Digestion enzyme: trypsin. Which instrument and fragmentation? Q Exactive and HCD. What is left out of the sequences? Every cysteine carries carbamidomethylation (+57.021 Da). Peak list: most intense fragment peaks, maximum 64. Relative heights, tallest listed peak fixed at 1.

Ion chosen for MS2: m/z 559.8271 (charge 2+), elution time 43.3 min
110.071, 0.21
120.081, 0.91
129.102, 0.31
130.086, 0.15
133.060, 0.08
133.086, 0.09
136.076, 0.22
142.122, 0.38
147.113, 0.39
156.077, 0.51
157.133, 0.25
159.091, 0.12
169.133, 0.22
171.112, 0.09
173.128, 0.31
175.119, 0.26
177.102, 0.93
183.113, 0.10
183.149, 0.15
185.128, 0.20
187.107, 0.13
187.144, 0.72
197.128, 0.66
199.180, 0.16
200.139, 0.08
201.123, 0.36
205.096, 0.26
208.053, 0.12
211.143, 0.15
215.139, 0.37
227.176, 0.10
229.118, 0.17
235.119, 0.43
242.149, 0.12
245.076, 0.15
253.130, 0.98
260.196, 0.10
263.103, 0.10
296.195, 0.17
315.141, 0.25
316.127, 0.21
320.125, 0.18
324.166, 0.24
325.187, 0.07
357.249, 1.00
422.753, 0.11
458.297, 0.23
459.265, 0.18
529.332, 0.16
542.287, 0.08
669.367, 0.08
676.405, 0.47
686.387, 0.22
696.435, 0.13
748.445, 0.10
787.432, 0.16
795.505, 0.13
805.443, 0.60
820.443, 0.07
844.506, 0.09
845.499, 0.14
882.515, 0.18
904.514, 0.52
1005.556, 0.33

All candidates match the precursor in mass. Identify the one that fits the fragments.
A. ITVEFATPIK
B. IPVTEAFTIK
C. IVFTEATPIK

A fits best. Matched ions (b and y): 10 for A, 4 for B and 6 for C.

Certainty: 99%
Peak identities:
* 357.249 = y3
* 120.081 = imm F
* 187.144 = a2
* 197.128 = b2-H2O
* 805.443 = y7
* 904.514 = y8
* 676.405 = y6
* 147.113 = y1
* 215.139 = b2
* 201.123 = internal-TV
* 1005.556 = y9
* 173.128 = internal-TV-CO
* 129.102 = y1-H2O
* 458.297 = y4
* 229.118 = internal-VE
* 296.195 = b3-H2O
* 529.332 = y5
* 787.432 = y7-H2O
* 183.149 = internal-PI-CO
* 130.086 = y1-NH3
* 211.143 = internal-PI
* 183.113 = internal-TV-H2O
* 260.196 = y2